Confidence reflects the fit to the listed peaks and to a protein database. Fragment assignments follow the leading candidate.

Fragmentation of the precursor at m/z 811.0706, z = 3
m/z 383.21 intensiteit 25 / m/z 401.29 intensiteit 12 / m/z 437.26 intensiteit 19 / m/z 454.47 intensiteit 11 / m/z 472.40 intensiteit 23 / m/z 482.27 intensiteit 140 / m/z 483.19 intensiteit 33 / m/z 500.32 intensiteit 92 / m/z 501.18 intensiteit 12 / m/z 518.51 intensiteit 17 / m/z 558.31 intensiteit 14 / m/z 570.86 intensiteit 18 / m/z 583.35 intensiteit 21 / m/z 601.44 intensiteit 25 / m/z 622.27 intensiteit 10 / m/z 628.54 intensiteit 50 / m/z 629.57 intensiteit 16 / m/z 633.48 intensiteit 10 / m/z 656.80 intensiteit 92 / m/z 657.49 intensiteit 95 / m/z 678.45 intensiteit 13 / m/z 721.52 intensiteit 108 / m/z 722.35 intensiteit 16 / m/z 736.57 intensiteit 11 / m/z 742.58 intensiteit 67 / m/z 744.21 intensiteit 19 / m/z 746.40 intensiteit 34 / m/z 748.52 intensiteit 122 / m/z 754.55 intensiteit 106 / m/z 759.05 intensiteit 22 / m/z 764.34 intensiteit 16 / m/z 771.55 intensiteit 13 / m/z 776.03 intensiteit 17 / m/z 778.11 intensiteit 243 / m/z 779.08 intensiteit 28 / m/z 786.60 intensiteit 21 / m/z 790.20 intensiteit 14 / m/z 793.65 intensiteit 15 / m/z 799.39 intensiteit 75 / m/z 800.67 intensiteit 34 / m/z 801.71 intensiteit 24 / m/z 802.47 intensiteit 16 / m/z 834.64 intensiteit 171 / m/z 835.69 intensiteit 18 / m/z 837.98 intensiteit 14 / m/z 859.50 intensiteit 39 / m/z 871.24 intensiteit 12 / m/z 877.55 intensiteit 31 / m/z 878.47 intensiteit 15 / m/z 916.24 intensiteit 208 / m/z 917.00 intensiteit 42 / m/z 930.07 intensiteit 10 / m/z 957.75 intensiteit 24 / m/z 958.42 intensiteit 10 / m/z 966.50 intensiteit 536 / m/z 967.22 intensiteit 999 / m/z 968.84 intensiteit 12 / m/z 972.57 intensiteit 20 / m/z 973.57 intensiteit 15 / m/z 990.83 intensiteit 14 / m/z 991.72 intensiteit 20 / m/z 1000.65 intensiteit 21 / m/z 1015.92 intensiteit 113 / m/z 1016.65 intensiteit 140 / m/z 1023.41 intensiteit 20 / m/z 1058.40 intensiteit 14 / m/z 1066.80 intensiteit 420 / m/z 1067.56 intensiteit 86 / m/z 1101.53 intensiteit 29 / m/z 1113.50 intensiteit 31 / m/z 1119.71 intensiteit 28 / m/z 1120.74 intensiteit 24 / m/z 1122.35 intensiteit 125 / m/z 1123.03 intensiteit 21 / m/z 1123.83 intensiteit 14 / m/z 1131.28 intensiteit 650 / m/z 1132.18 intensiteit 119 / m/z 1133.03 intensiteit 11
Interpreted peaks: b4-H2O = 383.21, b5-H2O = 482.27, b5-H2O 13C = 483.19, b5 = 500.32, b5 13C = 501.18, b6-H2O = 583.35, b6 = 601.44, y11(2+) = 628.54, y12(2+) = 656.80, y13(2+) = 721.52, b7-H2O = 746.40, y20(3+) = 754.55, y14(2+) = 778.11, y15(2+) = 834.64, b8-H2O = 859.50, b8 = 877.55, b8 13C = 878.47, y16(2+) = 916.24, y17(2+) = 966.50, y18(2+) = 1015.92, y19(2+) = 1066.80, b10-H2O = 1101.53, b10 = 1119.71, b10 13C = 1120.74, y20(2+) = 1131.28
Candidates: {"GIETVTYLIEGDIEHQDSLGNK": "99%"}
Modified residues: none; Precursor error: -0.6 ppm; Backbone bonds with an ion: 10 of 21; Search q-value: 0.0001; Observed mass: 2430.190 Da; Stretches of unproven order: G1-I2, D12-K22

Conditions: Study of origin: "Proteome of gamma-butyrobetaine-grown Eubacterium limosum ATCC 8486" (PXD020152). The sample was obtained from Eubacterium limosum. Recorded for this sample: strain: ATCC 8486; genome: CP019962.1; material: cells; treatment: gamma-butyrobetaine as growth substrate; dose: 50 mM; medium: defined anaerobic low salt medium. Proteolysis: trypsin. Mass spectrometer: Orbitrap Fusion. Low-resolution MS/MS; allow 0.5 m/z on fragment masses.